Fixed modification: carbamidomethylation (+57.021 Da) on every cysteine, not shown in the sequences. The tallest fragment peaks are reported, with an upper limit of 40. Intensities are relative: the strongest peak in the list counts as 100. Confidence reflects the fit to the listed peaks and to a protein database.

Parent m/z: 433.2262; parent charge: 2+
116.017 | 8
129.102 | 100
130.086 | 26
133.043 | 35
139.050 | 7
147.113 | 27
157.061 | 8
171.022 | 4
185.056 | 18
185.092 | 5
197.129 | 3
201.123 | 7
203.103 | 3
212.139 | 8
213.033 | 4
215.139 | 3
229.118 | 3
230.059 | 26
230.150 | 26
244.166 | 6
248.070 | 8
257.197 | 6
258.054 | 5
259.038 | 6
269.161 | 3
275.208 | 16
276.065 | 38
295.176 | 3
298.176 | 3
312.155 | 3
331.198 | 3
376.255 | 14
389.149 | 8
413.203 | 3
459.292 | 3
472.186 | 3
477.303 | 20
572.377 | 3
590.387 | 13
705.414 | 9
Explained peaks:
* 147.113 = y1 +K
* 275.208 = y2 +K
* 376.255 = y3 +T
* 477.303 = y4 +T
* 590.387 = y5 +L
* 705.414 = y6 +D
* 276.065 = b2 +CD
* 389.149 = b3 +L
* 129.102 = y1-H2O
* 130.086 = y1-NH3
* 257.197 = y2-H2O
* 459.292 = y4-H2O
* 230.150 = y4-H2O 2+
* 572.377 = y5-H2O
* 258.054 = b2-H2O
* 472.186 = b4-H2O
* 133.043 = a1
* 248.070 = a2
* 185.092 = internal-TT-H2O
* 197.129 = internal-LT-H2O
* 201.123 = internal-DL-CO
* 203.103 = internal-TT
* 215.139 = internal-LT
* 229.118 = internal-DL
* 331.198 = internal-TTK
Leading candidate: CDLTTKK
Est. probability: 0.99
Elemental formula: C35H64N10O13S; Calculated mass: 864.4375 Da; Matched intensity: 78%; Bonds covered: 6 of 6; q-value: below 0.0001; Protein match: Ras-related protein Rab-1A (Rab1a, P62821); Location: 126-132; Species: Mus musculus; Residues whose order the peaks leave open: none

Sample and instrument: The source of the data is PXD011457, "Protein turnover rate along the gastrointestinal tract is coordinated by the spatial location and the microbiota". The sample originates from Mus musculus. Epithelial cells were lysed in boiling SDS buffer, digested with LysC by FASP and fractionated by SAX into pH fractions. Mucus samples were prepared by FASP with guanidinium chloride. Analysis was by nanoLC-MS/MS on a Q Exactive. Sample details: fraction: SAX fraction pH 11. Fragmentation | HCD.